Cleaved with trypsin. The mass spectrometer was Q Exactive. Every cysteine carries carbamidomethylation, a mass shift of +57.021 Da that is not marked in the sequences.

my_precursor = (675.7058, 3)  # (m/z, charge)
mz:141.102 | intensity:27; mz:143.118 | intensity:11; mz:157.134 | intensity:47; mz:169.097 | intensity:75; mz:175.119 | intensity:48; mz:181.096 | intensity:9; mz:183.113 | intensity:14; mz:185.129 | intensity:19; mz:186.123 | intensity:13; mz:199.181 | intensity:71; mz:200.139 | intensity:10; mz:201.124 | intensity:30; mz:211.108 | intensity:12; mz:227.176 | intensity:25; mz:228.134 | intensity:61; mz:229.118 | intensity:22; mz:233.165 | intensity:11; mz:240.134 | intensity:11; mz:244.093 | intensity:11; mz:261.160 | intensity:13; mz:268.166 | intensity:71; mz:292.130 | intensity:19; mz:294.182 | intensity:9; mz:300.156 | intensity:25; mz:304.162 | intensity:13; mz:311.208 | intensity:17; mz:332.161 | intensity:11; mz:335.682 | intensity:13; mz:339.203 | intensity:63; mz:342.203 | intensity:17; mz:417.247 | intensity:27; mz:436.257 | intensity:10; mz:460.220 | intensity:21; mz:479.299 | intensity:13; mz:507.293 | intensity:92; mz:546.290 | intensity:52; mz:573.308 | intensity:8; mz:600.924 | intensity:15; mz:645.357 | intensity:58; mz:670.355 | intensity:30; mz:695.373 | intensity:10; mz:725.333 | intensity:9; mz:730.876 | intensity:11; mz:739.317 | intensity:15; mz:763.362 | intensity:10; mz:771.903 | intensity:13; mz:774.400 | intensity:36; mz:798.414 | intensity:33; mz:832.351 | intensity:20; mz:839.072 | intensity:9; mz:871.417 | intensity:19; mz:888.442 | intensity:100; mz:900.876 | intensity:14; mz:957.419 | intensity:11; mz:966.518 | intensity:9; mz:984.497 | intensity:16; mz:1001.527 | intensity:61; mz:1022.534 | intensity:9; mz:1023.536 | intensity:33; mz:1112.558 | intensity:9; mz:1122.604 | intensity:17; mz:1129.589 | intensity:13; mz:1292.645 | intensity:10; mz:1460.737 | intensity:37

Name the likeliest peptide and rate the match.
#1 LIPAVAPAYQLNEVELER | 99%

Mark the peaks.
175.119 y1, 304.162 y2, 417.247 y3, 546.290 y4, 645.357 y5, 774.400 y6, 888.442 y7, 1001.527 y8, 1129.589 y9, 1292.645 y10, 1460.737 y12, 730.876 y12++, 227.176 b2, 871.417 y7-NH3, 984.497 y8-NH3, 1112.558 y9-NH3, 199.181 a2, 240.134 int(APA), 268.166 int(PAV), 332.161 int(PAY), 339.203 int(PAVA), 342.203 int(VEL), 436.257 int(PAVAP), 460.220 int(PAYQ), 507.293 int(PAVAPA), 573.308 int(PAYQL)